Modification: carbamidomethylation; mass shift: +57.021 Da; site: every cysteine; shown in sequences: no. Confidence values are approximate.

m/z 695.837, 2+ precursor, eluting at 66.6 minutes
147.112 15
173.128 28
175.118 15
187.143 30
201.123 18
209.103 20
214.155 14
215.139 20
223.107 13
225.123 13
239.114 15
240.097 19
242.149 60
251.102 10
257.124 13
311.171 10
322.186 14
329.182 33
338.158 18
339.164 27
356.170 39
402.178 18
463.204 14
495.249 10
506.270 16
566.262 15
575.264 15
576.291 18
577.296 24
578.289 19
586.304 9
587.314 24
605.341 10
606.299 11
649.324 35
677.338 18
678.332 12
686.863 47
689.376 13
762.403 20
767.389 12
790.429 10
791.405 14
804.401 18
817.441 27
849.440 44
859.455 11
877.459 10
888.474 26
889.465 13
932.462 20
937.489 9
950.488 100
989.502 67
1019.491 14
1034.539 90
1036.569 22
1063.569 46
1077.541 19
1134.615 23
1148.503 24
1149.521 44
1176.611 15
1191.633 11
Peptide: LQCPTGEVPFSR
Confidence in the match: 99%
Calculated mass: 1389.6711 Da | Explained intensity: 21% | Neutral mass: 1389.659 Da | Residues whose order the peaks leave open: L1-Q2, P4-T5, G6-E7, P9-S11
Identified fragments: {"y1": 175.12, "a2": 214.16, "b2-NH3": 225.12, "b2": 242.15, "b3": 402.18, "y9²⁺": 495.25, "y4": 506.27, "y10-H2O²⁺": 566.26, "y10²⁺": 575.26, "y5": 605.34, "y7": 791.41, "y9": 989.50, "y10": 1149.52}

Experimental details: The sample was obtained from Cricetulus griseus. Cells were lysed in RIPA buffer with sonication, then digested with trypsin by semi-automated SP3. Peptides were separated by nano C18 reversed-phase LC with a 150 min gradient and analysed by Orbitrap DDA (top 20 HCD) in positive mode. Conditions of this sample: strain: CHO-K1 (monoclonal antibody producing); material: cells; medium: SFM-II; treatment: temperature shift to 31 °C. Digestion was done with trypsin. Peptides were fragmented with HCD and the spectra were recorded on Orbitrap Eclipse.